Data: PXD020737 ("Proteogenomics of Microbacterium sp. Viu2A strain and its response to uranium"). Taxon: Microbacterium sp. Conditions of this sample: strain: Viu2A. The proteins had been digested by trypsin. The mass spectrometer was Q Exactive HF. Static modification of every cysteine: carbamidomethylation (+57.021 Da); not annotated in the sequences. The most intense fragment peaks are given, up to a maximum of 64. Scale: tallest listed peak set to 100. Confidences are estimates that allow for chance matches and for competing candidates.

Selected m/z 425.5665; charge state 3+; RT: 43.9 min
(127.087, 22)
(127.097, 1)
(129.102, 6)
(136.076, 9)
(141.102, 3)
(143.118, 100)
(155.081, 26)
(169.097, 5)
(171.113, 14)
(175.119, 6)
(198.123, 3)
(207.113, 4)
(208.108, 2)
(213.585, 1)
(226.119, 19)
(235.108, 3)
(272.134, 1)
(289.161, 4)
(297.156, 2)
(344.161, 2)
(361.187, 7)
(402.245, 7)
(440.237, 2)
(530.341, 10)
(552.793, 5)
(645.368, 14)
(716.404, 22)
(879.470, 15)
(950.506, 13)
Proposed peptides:
1) GIGPAYADKINR, confident, 99%
Elemental formula: C56H91N17O17; Monoisotopic mass: 1273.6779 Da; Precursor mass error: -0.2 ppm; Explained intensity: 93%; Cleavages seen: 9 of 11; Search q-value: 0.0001
What each peak is:
- 143.12: a2
- 155.08: internal GP
- 127.09: internal GP-CO
- 716.40: y6
- 226.12: internal GPA
- 879.47: y7
- 171.11: b2
- 645.37: y5
- 950.51: y8
- 530.34: y4
- 136.08: immonium Y
- 402.25: y3
- 175.12: y1
- 552.79: y10++
- 169.10: internal PA
- 289.16: y2
- 207.11: internal AY-CO
- 141.10: internal PA-CO
- 235.11: internal AY
- 440.24: y7++
- 272.13: y2-NH3